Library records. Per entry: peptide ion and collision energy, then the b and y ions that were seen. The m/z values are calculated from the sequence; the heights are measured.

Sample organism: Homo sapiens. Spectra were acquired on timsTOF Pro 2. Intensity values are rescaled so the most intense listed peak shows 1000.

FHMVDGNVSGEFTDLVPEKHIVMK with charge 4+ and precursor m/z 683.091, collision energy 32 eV
1536.642 239 b14 | 1409.782 112 y12 | 1308.734 246 y11 | 1291.641 179 y23(2+) | 1173.499 119 b11 |
1120.526 336 b20(2+) | 1080.623 496 y9 | 1050.543 597 y19(2+) | 1044.457 437 b10 | 987.435 142 b9 |
981.555 1000 y8 | 965.011 410 y17(2+) | 915.477 813 y16(2+) | 900.403 175 b8 | 884.502 280 y7 |
871.961 451 y15(2+) | 843.450 414 y14(2+) | 801.335 903 b7 | 778.929 448 y13(2+) | 768.825 347 b14(2+) |
755.460 313 y6 | 711.311 478 b13(2+) | 705.395 657 y12(2+) | 687.292 317 b6 | 654.871 437 y11(2+) |
630.270 668 b5 | 627.365 448 y5 | 587.253 478 b11(2+) | 515.244 418 b4 | 494.221 306 b9(2+) |
491.281 403 y8(2+) | 490.306 142 y4 | 450.705 392 b8(2+) | 416.175 276 b3 | 401.171 399 b7(2+) |
377.222 325 y3 | 285.135 425 b2

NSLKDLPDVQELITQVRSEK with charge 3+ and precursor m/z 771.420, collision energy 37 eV
1429.801 250 y12 | 1239.622 208 b11 | 1202.674 299 y10 | 1110.579 568 b10 | 1073.631 254 y9 |
1056.089 383 y18(2+) | 999.547 371 y17(2+) | 982.520 250 b9 | 960.547 224 y8 | 935.499 1000 y16(2+) |
897.486 140 b16(2+) | 883.452 273 b8 | 877.986 413 y15(2+) | 847.463 633 y7 | 821.444 186 y14(2+) |
772.918 303 y13(2+) | 768.425 341 b7 | 746.416 110 y6 | 715.404 261 y12(2+) | 676.856 496 b12(2+) |
671.372 576 b6 | 620.314 500 b11(2+) | 618.357 519 y5 | 601.841 167 y10(2+) | 558.288 530 b5 |
555.793 390 b10(2+) | 537.319 447 y9(2+) | 519.289 383 y4 | 491.764 356 b9(2+) | 480.777 417 y8(2+) |
442.230 534 b8(2+) | 424.235 246 y7(2+) | 363.187 386 y3 | 315.166 383 b3

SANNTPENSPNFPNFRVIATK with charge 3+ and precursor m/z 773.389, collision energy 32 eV
1403.779 160 y12 | 1080.545 251 y19(2+) | 1045.615 121 y9 | 1023.524 267 y18(2+) | 966.502 322 y17(2+) |
943.943 264 b17(2+) | 915.979 1000 y16(2+) | 915.380 143 b9 | 867.452 207 y15(2+) | 802.931 83 y14(2+) |
745.909 85 y13(2+) | 702.393 229 y12(2+) | 531.350 212 y5 | 488.210 620 b5 | 387.162 229 b4 |
273.119 259 b3